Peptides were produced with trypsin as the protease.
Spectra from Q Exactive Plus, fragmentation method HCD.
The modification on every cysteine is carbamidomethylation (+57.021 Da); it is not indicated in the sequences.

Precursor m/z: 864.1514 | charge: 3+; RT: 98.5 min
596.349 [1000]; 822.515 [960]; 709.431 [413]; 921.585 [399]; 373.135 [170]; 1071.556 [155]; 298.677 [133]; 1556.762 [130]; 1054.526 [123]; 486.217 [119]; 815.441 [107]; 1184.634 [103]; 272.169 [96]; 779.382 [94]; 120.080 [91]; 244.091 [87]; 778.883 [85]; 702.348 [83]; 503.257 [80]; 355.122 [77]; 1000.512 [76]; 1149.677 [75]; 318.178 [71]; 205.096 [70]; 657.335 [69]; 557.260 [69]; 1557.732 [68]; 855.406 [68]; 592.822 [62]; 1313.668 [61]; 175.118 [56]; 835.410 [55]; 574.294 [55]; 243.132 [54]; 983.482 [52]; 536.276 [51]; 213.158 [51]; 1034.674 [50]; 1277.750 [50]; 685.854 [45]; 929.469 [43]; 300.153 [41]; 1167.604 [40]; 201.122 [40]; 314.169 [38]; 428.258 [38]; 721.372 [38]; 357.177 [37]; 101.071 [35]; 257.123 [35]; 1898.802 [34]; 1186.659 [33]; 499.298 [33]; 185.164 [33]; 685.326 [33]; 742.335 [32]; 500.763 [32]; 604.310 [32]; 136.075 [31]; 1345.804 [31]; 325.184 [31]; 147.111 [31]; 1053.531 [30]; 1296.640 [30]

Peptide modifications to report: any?
No modification to report.

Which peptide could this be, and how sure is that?
GFLGQAQLNAALEGADLVIIPAGVPR [0.99]

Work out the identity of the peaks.
101.071 -> immonium Q | 120.080 -> immonium F | 175.118 -> y1+ | 185.164 -> int(LV-CO) | 205.096 -> b2+ | 213.158 -> int(LV) | 243.132 -> int(LE) | 244.091 -> int(GAD) | 257.123 -> int(GQA) | 272.169 -> y2+ | 298.677 -> y6++ | 300.153 -> int(LEG) | 314.169 -> int(ALE) | 318.178 -> b3+ | 325.184 -> int(PAGV) | 357.177 -> int(GADL) | 373.135 -> int(EGAD) | 428.258 -> y4+ | 499.298 -> y5+ | 503.257 -> b5+ | 557.260 -> b6-NH3+ | 574.294 -> b6+ | 596.349 -> y6+ | 685.326 -> b7-NH3+ | 702.348 -> b7+ | 709.431 -> y7+ | 815.441 -> b8+ | 822.515 -> y8+ | 921.585 -> y9+ | 929.469 -> b9+ | 983.482 -> b10-NH3+ | 1000.512 -> b10+ | 1034.674 -> y10+ | 1053.531 -> b11-H2O+ | 1054.526 -> b11-NH3+ | 1071.556 -> b11+ | 1149.677 -> y11+ | 1167.604 -> b12-NH3+ | 1184.634 -> b12+ | 1277.750 -> y13+ | 1296.640 -> b13-NH3+ | 1313.668 -> b13+ | 1556.762 -> b16+